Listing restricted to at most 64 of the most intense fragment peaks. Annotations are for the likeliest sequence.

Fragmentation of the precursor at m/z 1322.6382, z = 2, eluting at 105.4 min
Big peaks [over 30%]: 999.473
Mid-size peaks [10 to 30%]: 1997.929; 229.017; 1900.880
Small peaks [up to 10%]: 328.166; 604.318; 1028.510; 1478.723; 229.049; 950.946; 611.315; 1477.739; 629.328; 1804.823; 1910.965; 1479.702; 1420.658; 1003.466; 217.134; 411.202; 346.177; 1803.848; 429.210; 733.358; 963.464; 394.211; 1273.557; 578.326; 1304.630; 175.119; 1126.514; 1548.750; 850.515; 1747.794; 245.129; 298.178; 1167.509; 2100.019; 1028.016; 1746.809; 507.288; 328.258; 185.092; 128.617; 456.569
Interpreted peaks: 175.119 y_1, 604.318 y_5, 733.358 y_6, 963.464 y_8, 1126.514 y_9, 1420.658 y_11, 1746.809 y_14, 1803.848 y_15, 1900.880 y_16, 950.946 y_16^2, 1997.929 y_17, 999.473 y_17^2, 298.178 b_3, 629.328 b_6-18, 217.134 int(PF-28), 245.129 int(PF), 328.166 int(PFT-18), 346.177 int(PFT)
Likeliest peptide: SLPFTTPPGPTQFFYTEEPQGFR, 0.99
Elemental formula: C125H174N28O36 | Calculated monoisotopic mass: 2643.2646 Da | Precursor mass error: -1.0 ppm | Intensity explained: 63% | Backbone bonds with an ion: 11 of 22 | Taxon: Homo sapiens | Stretches of unproven order: S1-P3, F4-T6, P10-Q12, T16-E17, P19-F22

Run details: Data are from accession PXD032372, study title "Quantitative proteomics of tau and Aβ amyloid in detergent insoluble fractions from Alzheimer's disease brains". The sample is from Homo sapiens. Protease used: trypsin. Acquired on Orbitrap Eclipse with HCD.